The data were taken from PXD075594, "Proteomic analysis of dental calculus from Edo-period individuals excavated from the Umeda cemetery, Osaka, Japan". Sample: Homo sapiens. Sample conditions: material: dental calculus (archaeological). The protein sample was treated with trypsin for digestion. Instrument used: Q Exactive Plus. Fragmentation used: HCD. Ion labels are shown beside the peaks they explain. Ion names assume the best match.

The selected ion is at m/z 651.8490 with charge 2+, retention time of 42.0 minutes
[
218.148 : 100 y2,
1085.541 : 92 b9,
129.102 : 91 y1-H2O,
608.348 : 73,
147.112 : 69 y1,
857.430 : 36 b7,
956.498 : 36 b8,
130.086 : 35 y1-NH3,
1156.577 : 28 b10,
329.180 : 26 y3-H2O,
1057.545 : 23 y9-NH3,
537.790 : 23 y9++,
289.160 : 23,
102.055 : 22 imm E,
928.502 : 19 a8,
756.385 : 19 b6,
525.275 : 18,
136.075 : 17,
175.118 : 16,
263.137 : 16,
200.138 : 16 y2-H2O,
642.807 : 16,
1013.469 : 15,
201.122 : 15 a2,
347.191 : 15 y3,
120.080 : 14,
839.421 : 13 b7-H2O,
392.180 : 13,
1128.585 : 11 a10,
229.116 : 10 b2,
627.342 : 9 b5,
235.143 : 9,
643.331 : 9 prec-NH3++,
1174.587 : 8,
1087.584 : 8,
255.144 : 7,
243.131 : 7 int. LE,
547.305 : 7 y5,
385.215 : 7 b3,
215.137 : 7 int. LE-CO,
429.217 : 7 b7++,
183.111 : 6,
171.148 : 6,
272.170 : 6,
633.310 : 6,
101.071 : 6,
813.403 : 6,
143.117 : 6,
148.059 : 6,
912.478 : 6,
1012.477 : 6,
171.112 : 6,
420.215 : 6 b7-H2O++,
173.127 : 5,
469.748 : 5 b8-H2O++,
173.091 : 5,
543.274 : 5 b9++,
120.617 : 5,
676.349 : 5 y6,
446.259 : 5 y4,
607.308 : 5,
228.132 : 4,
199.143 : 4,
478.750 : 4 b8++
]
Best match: LDRLEETVQ(deam)AK
Estimated confidence: 0.99
Modified residues: deamidation on Q9
Chemical formula: C55H95N15O21
Error: +0.6 ppm
Intensity explained: 69%
Cleavages seen: 8 of 10
From protein: Coronin-1A (CORO1A, P31146)
Protein positions: 451-461
Residues the ladder does not order: L1-D2, L4-E5